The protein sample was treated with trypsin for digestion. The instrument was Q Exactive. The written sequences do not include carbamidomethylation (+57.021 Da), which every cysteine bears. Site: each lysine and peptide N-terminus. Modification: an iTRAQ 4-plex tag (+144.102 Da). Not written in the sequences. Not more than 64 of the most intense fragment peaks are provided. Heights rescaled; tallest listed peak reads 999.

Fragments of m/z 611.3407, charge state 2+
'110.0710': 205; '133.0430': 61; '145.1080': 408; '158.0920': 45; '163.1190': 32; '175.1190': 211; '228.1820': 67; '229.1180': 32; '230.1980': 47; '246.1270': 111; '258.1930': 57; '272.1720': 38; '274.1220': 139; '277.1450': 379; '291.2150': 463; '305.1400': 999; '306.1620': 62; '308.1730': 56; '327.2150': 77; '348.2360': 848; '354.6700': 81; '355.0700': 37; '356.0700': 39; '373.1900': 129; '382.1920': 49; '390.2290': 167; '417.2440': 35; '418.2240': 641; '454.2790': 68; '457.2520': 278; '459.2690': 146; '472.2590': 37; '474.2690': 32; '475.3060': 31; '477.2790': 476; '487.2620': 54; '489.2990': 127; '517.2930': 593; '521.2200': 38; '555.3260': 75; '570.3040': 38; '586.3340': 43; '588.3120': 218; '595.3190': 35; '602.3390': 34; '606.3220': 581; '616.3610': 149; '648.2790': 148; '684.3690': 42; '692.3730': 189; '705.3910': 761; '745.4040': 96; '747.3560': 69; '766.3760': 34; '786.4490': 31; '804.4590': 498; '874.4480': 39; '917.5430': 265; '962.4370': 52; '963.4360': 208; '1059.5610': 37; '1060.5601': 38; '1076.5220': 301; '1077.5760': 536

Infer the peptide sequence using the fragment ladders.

Neutral mass 1220.667 Da (precursor m/z 611.3407, 2+).

Beginning at water plus a proton (19.018), read the y ions from the C-terminus:
y1 291.2150: +272.1972 = K(+144.10)
y2 348.2360: +57.0210 = G
y3 477.2790: +129.0430 = E
y4 606.3220: +129.0430 = E
y5 705.3910: +99.0690 = V
y6 804.4590: +99.0680 = V
y7 917.5430: +113.0840 = L/I
The whole peptide (MH+) lies 304.13 above the last y ion, matching C(+57.02) with the terminal +144.10

b ladder, read from the N-terminal end, beginning with a proton (1.007):
b1 305.1400: +304.1327 = C(+57.02) with the terminal +144.10
b2 418.2240: +113.0840 = L/I
b3 517.2930: +99.0690 = V
b4 616.3610: +99.0680 = V
b5 745.4040: +129.0430 = E
b6 874.4480: +129.0440 = E
From the last b ion to the whole peptide (MH+, less water): 329.22 = a gap that fits G + K(+144.10) (order open)

Assigned peptide CIVVEEGK, theoretical mass 1220.668 Da. The masses do not tell L from I, so that choice is not read from the ladders.

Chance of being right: 0.99
Fragment annotation: immonium C(cam) 133.0430, tag ion 145.1080, int VE 229.1180, a1 277.1450, y1 291.2150, b1 305.1400, y2 348.2360, a2 390.2290, b2 418.2240, y3-H2O 459.2690, y3 477.2790, a3 489.2990, b3 517.2930, y4-H2O 588.3120, prec-H2O 2+ 602.3390, y4 606.3220, b4 616.3610, y5 705.3910, b5 745.4040, y6-H2O 786.4490, y6 804.4590, b6 874.4480, y7 917.5430